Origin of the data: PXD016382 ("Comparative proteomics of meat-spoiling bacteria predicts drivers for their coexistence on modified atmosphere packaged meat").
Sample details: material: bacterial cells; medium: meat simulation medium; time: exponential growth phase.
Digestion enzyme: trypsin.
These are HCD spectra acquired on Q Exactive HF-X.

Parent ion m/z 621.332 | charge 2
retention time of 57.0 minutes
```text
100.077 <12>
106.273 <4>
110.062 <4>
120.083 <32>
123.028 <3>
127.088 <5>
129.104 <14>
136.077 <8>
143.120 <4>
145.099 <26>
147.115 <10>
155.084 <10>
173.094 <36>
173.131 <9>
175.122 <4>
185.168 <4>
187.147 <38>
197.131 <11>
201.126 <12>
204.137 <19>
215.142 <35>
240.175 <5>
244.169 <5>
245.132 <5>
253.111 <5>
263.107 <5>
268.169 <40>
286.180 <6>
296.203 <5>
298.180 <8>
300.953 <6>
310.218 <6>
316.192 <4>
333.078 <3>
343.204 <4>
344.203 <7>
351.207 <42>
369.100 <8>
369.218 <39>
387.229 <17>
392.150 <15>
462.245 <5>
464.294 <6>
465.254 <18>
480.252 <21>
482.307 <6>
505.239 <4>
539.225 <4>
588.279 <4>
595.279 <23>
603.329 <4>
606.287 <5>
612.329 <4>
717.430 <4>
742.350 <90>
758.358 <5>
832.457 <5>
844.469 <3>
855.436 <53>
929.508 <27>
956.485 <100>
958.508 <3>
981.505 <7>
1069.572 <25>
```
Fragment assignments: [(120.083, "Imm-F"), (129.104, "y1-H2O+"), (145.099, "a2+"), (147.115, "y1+"), (155.084, "b2-H2O+"), (173.094, "b2+"), (187.147, "int. TI-CO"), (197.131, "int. TI-H2O"), (204.137, "y2+"), (215.142, "int. TI"), (263.107, "int. FD"), (268.169, "b3-H2O+"), (286.180, "b3+"), (298.180, "int. TIT-H2O"), (316.192, "int. TIT"), (351.207, "y3+"), (369.218, "b4-H2O+"), (387.229, "b4+"), (392.150, "int. FDE"), (462.245, "y4-H2O+"), (480.252, "y4+"), (482.307, "b5-H2O+"), (505.239, "int. IFDE"), (539.225, "int. FDEF"), (595.279, "y5+"), (612.329, "p-H2O++"), (742.350, "y6+"), (855.436, "y7+"), (956.485, "y8+"), (1069.572, "y9+")]
Peptide call: ATITIFDEFGK
Confidence: confident, 99%
Molecular formula: C58H88N12O18; Calculated mass: 1240.6340 Da; Intensity explained: 77%; Cleavages seen: 9 of 10; Source protein: Nuclease SbcCD subunit C (RAK27_05725, A0AAW9JS82); Protein positions: 114-124; Observed mass: 1240.649 Da